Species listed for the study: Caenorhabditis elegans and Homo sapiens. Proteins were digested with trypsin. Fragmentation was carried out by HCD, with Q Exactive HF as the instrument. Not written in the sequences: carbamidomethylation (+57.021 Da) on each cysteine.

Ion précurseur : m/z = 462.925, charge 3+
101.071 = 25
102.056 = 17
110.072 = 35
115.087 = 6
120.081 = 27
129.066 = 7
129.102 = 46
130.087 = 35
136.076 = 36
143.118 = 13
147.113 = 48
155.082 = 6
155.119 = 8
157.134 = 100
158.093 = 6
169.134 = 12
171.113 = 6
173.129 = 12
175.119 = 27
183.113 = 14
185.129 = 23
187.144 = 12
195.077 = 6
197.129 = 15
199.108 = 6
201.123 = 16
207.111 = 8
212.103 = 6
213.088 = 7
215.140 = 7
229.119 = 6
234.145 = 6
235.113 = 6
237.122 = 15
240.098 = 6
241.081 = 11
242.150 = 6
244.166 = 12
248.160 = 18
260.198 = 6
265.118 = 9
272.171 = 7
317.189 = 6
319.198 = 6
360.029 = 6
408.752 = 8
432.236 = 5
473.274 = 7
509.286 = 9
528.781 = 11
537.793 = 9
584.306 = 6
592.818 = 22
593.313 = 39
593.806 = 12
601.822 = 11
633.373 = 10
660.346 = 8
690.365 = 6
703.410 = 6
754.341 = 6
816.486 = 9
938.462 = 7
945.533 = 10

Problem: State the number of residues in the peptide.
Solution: 12 amino acid residues.

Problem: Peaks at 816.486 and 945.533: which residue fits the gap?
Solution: The distance between the peaks is 129.047, which fits the residue mass of glutamate (E), 129.043.

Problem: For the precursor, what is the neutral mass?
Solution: Take the m/z, subtract 1.00728, multiply what remains by 3, and you get 1385.753 Da.

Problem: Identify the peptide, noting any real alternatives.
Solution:
#1 ALQEELN[+0.9840]RLATK: very likely

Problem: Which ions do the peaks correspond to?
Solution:
101.071,imm. Q
102.056,imm. E
129.102,y1-H2O
130.087,y1-NH3
147.113,y1
157.134,a2
185.129,b2
201.123,internal LN[+0.9840]-CO
229.119,internal LN[+0.9840]
242.150,internal LQ
248.160,y2
319.198,y3
408.752,y7 2+
473.274,y8 2+
537.793,y9 2+
592.818,y10-H2O 2+
593.313,y10-NH3 2+
601.822,y10 2+
703.410,y6
816.486,y7
938.462,b8-NH3
945.533,y8

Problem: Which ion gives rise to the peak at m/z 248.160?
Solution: The signal at m/z 248.160 corresponds to y2, namely the last 2 residues (TK), charge 1+.